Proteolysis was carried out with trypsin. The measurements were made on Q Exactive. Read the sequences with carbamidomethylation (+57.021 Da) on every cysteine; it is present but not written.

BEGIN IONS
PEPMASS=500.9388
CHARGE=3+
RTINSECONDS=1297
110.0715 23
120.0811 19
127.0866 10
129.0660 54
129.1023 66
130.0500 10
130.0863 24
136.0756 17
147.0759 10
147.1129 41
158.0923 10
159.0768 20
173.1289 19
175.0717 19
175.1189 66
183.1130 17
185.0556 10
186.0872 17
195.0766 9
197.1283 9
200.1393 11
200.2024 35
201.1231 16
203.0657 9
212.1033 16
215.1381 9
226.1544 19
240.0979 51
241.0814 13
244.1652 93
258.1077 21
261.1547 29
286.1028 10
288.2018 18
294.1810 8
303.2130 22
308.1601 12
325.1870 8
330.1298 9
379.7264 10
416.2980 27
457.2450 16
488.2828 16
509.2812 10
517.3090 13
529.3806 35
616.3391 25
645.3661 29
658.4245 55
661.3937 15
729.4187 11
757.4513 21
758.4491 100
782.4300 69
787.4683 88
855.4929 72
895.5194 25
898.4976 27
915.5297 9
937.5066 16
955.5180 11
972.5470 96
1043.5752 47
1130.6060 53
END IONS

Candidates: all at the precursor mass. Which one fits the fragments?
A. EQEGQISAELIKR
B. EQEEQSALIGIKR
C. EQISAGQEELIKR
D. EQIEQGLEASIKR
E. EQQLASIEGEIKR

C - EQISAGQEELIKR.

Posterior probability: 99%
Peak assignments: 158.0923: y1-NH3, 175.1189: y1, 200.1393: y3-NH3²⁺, 240.0979: b2-H2O, 241.0814: b2-NH3, 258.1077: b2, 303.2130: y2, 416.2980: y3, 529.3806: y4, 658.4245: y5, 787.4683: y6, 898.4976: y7-NH3, 915.5297: y7, 955.5180: y8-NH3, 972.5470: y8, 1043.5752: y9, 1130.6060: y10